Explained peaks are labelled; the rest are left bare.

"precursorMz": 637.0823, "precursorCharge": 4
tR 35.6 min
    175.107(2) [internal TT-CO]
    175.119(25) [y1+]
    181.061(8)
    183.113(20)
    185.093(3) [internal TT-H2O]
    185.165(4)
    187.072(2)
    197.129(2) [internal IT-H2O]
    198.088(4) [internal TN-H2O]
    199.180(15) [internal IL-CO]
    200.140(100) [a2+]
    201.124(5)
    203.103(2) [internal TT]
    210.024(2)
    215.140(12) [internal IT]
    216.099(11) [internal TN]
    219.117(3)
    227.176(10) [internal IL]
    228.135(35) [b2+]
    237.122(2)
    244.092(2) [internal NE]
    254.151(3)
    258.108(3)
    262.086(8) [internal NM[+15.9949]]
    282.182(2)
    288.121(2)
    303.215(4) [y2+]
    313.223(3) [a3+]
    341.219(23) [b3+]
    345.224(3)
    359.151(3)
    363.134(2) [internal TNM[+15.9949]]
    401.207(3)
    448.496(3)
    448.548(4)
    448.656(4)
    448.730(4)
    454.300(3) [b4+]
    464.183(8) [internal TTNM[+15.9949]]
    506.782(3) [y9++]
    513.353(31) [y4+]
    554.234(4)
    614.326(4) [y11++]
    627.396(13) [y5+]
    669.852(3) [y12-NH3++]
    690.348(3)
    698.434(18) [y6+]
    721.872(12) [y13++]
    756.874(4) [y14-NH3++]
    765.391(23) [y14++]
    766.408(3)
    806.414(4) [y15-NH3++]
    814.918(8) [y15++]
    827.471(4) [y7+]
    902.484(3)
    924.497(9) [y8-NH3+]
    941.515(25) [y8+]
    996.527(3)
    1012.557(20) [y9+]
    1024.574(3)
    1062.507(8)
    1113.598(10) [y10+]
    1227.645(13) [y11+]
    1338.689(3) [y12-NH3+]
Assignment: NILITTNM[+15.9949]VSSQNTANEANPLKR
Estimated confidence: firm, 99%
Runners-up: none
Modified residues: oxidation on M8 | Chemical formula: C105H181N33O38S | Calculated monoisotopic mass: 2544.2966 Da | Bond coverage: 16 of 22 | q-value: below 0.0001 | Protein: Transcription initiation factor TFIID subunit 9B (TAF9B, Q9HBM6)

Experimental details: The biological source of the sample is Homo sapiens. Experimental condition: strain: Flp-In T-REx HEK293; material: cell lysate; genotype: stable expression of EGFP-CALCOCO1; treatment: bait: EGFP-CALCOCO1; extract: GFP immunoprecipitate. Cleavage enzyme: trypsin. Acquisition: HCD on Q Exactive.